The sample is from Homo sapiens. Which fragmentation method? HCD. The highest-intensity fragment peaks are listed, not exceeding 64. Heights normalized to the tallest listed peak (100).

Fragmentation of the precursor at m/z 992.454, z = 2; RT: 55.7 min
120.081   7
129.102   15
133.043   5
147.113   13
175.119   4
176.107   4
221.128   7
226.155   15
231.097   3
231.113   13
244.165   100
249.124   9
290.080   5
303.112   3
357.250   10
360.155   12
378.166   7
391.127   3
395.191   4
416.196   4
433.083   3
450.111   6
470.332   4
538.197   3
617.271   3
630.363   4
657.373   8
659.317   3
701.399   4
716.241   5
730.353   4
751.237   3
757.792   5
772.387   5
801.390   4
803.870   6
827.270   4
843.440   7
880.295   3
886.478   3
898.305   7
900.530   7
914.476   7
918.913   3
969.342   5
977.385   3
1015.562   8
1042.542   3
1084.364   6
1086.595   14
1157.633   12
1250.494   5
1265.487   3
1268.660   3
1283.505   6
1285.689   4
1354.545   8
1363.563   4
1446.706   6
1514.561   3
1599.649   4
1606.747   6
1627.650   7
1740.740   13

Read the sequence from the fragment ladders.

Precursor (2+) at m/z 992.454: neutral mass 1982.893 Da.

Reading from the C-terminal end, the y series starts at water plus a proton (19.018):
y1 147.113: +128.095 = K
y2 244.165: +97.052 = P
y3 357.250: +113.085 = L/I
y4 470.332: +113.082 = L/I
y5 630.363: +160.031 = C(+57.02)
y6 701.399: +71.036 = A
y8 900.530: +199.131 = possibly A + K (order not shown)
y9 1015.562: +115.032 = D
y10 1086.595: +71.033 = A
y11 1157.633: +71.038 = A
y13 1446.706: +289.073 = possibly C(+57.02) + E (order not shown)
y14 1606.747: +160.041 = C(+57.02)
Difference between MH+ and the last y ion: 377.15 = a gap, left open

From a start of one proton (1.007), the b ions read from the N-terminal end:
b2 249.124: +248.117 = possibly F + T (order not shown)
b3 378.166: +129.042 = E
b4 538.197: +160.031 = C(+57.02)
b6 827.270: +289.073 = possibly C(+57.02) + E (order not shown)
b7 898.305: +71.035 = A
b8 969.342: +71.037 = A
b9 1084.364: +115.022 = D
b11 1283.505: +199.141 = possibly A + K (order not shown)
b12 1354.545: +71.040 = A
b13 1514.561: +160.016 = C(+57.02)
b14 1627.650: +113.089 = L/I
b15 1740.740: +113.090 = L/I
Gap between the last b ion and the whole peptide (MH+, less water): 225.15 = possibly K + P (order not shown)

Result: [248.117]EC[Carbamidomethyl][289.073]AAD[199.141]AC[Carbamidomethyl]LLPK, incomplete where a mass is shown. Read L as L or I.

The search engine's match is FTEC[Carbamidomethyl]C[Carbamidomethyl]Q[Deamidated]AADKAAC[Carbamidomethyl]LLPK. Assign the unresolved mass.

248.117 = FT (calculated 248.116)
289.073 = C[Carbamidomethyl]Q[Deamidated] (calculated 289.073)
199.141 = KA (calculated 199.132)
The peptide's calculated mass is 1982.890 Da.

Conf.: 99%
Fragment ions: {"147.113": "y1", "244.165": "y2", "357.250": "y3", "470.332": "y4", "630.363": "y5", "701.399": "y6", "900.530": "y8", "1015.562": "y9", "1086.595": "y10", "1157.633": "y11", "1446.706": "y13", "1606.747": "y14", "803.870": "y14++", "918.913": "y16++", "249.124": "b2", "378.166": "b3", "538.197": "b4", "827.270": "b6", "898.305": "b7", "969.342": "b8", "1084.364": "b9", "1283.505": "b11", "1354.545": "b12", "1514.561": "b13", "757.792": "b13++", "1627.650": "b14", "1740.740": "b15", "129.102": "y1-H2O", "226.155": "y2-H2O", "1268.660": "y12-H2O", "231.113": "b2-H2O", "360.155": "b3-H2O", "880.295": "b7-H2O", "1265.487": "b11-H2O", "221.128": "a2", "1599.649": "a14", "231.097": "int(TE)", "290.080": "int(EC[Carbamidomethyl])", "303.112": "int(AAC[Carbamidomethyl])", "391.127": "int(TEC[Carbamidomethyl])", "416.196": "int(AAC[Carbamidomethyl]L)", "450.111": "int(EC[Carbamidomethyl]C[Carbamidomethyl])", "120.081": "immonium F", "133.043": "immonium C(cam)"}